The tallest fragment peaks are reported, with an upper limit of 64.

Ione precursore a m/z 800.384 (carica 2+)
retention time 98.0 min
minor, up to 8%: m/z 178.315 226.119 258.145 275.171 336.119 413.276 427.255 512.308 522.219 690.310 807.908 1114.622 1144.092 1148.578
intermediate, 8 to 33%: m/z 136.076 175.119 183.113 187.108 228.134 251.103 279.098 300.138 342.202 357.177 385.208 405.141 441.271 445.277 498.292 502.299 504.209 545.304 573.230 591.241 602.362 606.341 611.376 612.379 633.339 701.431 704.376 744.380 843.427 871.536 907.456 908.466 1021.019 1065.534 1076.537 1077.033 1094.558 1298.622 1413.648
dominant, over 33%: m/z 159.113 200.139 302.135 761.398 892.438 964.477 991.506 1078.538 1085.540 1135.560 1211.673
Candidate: SVDYGSVMGAMGGLQK (0.90)
Chemical formula: C67H110N18O23S2 | Calculated monoisotopic mass: 1598.7433 Da | Bond coverage: 12 of 15 | Neutral mass: 1598.753 Da | Order taken from the database: S1-V2, G13-L14, Q15-K16
Peak annotations:
imm. Y: 136.076
a2: 159.113
b2: 187.108
GGL internal: 228.134
DY-28 internal: 251.103
y2-17: 258.145
y2: 275.171
DY internal: 279.098
b3: 302.135
DYG internal: 336.119
y4: 445.277
y5: 502.299
b5-18: 504.209
b5: 522.219
b6-18: 591.241
y6: 633.339
b7-18: 690.310
y7: 704.376
y8: 761.398
y9: 892.438
y10: 991.506
y11: 1078.538
y12: 1135.560
y13: 1298.622
y14: 1413.648

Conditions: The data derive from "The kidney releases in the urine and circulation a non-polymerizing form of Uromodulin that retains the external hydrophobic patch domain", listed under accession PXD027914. Recorded for this sample: organism: Homo sapiens; method: Orbitrap Fusion Lumos, trypsin digest, EThcD. The digesting enzyme was trypsin. The fragmentation method was HCD.